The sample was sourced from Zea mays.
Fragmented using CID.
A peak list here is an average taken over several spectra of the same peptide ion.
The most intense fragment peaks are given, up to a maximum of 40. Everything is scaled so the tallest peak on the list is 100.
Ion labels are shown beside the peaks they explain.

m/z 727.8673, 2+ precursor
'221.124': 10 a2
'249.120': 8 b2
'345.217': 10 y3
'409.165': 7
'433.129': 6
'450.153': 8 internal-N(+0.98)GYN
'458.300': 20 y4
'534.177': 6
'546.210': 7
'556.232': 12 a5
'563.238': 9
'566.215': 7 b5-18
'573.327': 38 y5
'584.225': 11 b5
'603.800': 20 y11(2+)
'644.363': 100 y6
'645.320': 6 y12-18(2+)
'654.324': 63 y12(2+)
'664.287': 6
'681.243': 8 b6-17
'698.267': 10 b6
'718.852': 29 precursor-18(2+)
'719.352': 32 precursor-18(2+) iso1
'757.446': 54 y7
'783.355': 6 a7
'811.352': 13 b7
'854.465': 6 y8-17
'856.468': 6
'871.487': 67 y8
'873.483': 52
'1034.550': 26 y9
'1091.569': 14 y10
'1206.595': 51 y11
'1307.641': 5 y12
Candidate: FTN(+0.98)GYNLADLVAR, 99%
Theoretical neutral mass: 1453.7201 Da
Bond coverage: 10 of 12
Stretches of unproven order: V11-R13